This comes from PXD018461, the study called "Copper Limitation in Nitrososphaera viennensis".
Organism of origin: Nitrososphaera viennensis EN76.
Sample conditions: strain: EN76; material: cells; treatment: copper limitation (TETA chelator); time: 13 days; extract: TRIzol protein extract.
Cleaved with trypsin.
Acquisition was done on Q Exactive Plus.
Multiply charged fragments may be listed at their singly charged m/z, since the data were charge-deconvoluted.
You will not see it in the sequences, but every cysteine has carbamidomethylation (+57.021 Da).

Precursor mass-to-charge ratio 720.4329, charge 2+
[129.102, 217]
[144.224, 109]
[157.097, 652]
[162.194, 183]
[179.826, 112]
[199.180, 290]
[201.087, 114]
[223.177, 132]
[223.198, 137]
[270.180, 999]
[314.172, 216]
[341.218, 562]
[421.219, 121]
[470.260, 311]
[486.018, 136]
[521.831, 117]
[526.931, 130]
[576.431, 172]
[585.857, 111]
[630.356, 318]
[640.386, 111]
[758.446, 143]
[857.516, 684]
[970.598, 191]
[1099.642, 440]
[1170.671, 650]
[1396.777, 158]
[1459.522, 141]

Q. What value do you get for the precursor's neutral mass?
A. It is 1438.851 Da, since (m/z − 1.00728) × 2 gives that value.

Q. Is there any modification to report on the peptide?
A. Yes. To be listed: carbamylation on the N-terminus.

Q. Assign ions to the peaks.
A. b2 = 270.180, y8 = 857.516, b1 = 157.097, y11 = 1170.671, b3 = 341.218, y10 = 1099.642, y6 = 630.356, b4 = 470.260, a1 = 129.102, internal-IAE = 314.172, y9 = 970.598, y7 = 758.446, internal-AE = 201.087

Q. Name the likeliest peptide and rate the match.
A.
#1 [Carbamyl]-LIAEIVKTSLGPR (very likely)